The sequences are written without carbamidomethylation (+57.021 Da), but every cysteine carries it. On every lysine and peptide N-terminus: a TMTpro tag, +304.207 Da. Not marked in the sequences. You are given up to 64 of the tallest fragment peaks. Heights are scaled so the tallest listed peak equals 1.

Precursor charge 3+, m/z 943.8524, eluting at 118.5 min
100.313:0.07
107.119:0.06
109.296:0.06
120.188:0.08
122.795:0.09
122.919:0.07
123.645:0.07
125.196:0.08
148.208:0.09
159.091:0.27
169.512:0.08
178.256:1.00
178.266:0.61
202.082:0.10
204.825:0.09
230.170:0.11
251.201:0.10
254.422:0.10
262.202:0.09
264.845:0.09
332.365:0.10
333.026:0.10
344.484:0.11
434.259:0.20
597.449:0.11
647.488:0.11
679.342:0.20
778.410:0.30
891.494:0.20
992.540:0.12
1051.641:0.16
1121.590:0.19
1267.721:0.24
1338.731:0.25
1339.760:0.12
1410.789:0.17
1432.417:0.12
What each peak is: {"778.410": "b4", "159.091": "imm. W", "1267.721": "y8", "434.259": "b1", "679.342": "b3", "891.494": "b5", "1121.590": "b7", "1051.641": "y6", "992.540": "b6"}
Candidate: EMNVLTEWLAATDTELTKR, 0.99
Mods: only the fixed ones
Molecular formula: C112[13C]14H207N27[15N]4O39S
Error: +4.0 ppm
Share of listed intensity explained: 31%
Bonds covered: 8 of 18
Protein match: Dystrophin (Dmd, P11531)
Position in protein: 1581-1599
Protein's organism: Mus musculus
Measured neutral mass: 2828.535 Da

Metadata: organism=Mus musculus. Conditions of this sample: material: heart. Cleaved with trypsin. Fragmentation: HCD; instrument: Orbitrap Fusion Lumos.